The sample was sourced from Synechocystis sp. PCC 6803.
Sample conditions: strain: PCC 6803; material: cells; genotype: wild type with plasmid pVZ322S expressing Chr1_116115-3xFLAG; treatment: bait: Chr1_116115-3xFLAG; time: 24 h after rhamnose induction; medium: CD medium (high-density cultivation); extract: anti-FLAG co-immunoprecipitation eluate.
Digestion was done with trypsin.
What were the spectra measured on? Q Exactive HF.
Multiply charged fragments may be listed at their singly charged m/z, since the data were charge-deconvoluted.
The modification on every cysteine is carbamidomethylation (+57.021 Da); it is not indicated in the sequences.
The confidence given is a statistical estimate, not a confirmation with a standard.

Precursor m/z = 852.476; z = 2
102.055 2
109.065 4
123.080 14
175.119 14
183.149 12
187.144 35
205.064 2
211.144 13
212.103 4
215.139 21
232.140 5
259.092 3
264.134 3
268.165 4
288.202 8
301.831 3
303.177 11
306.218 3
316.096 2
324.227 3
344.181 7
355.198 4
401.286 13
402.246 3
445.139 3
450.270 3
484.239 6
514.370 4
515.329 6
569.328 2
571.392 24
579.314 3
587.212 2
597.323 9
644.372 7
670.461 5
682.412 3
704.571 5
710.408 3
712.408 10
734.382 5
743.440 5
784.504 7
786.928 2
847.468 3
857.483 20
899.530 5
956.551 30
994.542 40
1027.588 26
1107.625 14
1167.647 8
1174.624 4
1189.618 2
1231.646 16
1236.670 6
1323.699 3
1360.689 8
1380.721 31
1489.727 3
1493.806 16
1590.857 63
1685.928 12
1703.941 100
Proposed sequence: IPLGSEIHNVELVAGR
Conf.: 99%
Modifications: none
Formula: C75H126N22O23
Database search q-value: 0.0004
Source protein: Large ribosomal subunit protein uL2 (rplB, P73317)
Location: 135-150
Species: Synechocystis sp.
Fragment annotation:
102.055 2 immonium E
109.065 4 none
123.080 14 none
175.119 14 y1
183.149 12 a2
187.144 35 none
205.064 2 none
211.144 13 b2
212.103 4 none
215.139 21 none
232.140 5 y2
259.092 3 none
264.134 3 none
268.165 4 int PLG
288.202 8 none
301.831 3 none
303.177 11 y3
306.218 3 b3-H2O
316.096 2 none
324.227 3 b3
344.181 7 none
355.198 4 int PLGS
401.286 13 none
402.246 3 y4
445.139 3 none
450.270 3 b5-H2O
484.239 6 int PLGSE
514.370 4 none
515.329 6 y5
569.328 2 a6
571.392 24 none
579.314 3 b6-H2O
587.212 2 none
597.323 9 b6
644.372 7 y6
670.461 5 none
682.412 3 a7
704.571 5 none
710.408 3 b7
712.408 10 none
734.382 5 none
743.440 5 y7
784.504 7 none
786.928 2 y15-H2O^2
847.468 3 b8
857.483 20 y8
899.530 5 none
956.551 30 none
994.542 40 y9
1027.588 26 none
1107.625 14 y10
1167.647 8 none
1174.624 4 none
1189.618 2 b11
1231.646 16 none
1236.670 6 y11
1323.699 3 y12
1360.689 8 none
1380.721 31 y13
1489.727 3 none
1493.806 16 y14
1590.857 63 y15
1685.928 12 none
1703.941 100 precursor